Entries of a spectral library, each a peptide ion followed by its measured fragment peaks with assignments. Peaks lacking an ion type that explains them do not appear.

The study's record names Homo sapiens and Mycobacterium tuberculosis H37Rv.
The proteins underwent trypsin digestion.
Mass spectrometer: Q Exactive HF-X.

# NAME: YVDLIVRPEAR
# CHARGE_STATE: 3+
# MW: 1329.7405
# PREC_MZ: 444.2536
m/z  norm. int.  ion
102.055  0.05  Imm-E
136.076  1.00  Imm-Y
175.119  0.23  y(1)
235.144  0.46  a(2)
246.156  0.27  y(2)
263.139  0.06  b(2)
472.251  0.10  y(4)
477.298  0.38  y(8)^2
534.811  0.91  y(9)^2
584.345  0.22  y(10)^2
710.395  0.12  y(6)-NH3
823.471  0.15  y(7)-NH3
Assignment confidence: very high, 99%

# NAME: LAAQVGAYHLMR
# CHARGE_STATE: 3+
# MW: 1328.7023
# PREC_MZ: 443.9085
m/z  norm. int.  ion
101.071  0.32  Imm-Q
110.071  0.22  Imm-H
136.076  0.23  Imm-Y
157.133  0.74  a(2)
175.119  0.37  y(1)
185.128  0.67  b(2)
228.134  0.20  internal VGA
271.139  0.18  internal AAQ
278.655  0.17  y(4)^2
360.186  0.11  y(5)^2
419.243  0.19  y(3)
424.214  0.36  y(7)^2
473.748  0.18  y(8)^2
529.267  0.23  y(9)-NH3^2
556.302  0.29  y(4)
719.366  0.34  y(5)
790.401  0.12  y(6)
847.423  1.00  y(7)
946.492  0.58  y(8)
Assignment confidence: very high, 99%

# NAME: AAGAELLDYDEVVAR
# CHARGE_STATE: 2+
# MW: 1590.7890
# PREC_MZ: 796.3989
m/z  norm. int.  ion
101.071  0.10  internal AG-CO
115.087  0.10  a(2)
129.066  0.13  internal AG
136.076  0.19  Imm-Y
143.082  0.08  b(2)
171.113  0.11  internal VA
175.119  0.33  y(1)
200.103  0.36  b(3)
201.086  0.09  internal AE
243.145  0.10  a(4)
246.156  0.12  y(2)
258.108  0.17  internal GAE
271.140  0.20  b(4)
372.190  0.11  a(5)
400.183  0.12  b(5)
513.269  0.12  b(6)
573.335  0.26  y(5)
688.362  0.13  y(6)
851.424  0.31  y(7)
966.450  0.71  y(8)
1079.534  1.00  y(9)
1192.622  0.29  y(10)
1193.623  0.30  y(10)+i
1321.664  0.32  y(11)
Assignment confidence: very high, 99%

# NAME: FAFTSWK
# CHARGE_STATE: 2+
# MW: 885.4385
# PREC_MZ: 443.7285
m/z  norm. int.  ion
120.081  1.00  Imm-F
129.102  0.03  y(1)-H2O
147.113  0.03  y(1)
159.092  0.42  Imm-W
191.118  0.12  a(2)
219.113  0.08  b(2)
333.192  0.05  y(2)
420.223  0.06  y(3)
521.272  0.04  y(4)
668.338  0.13  y(5)
739.371  0.07  y(6)
Assignment confidence: very high, 99%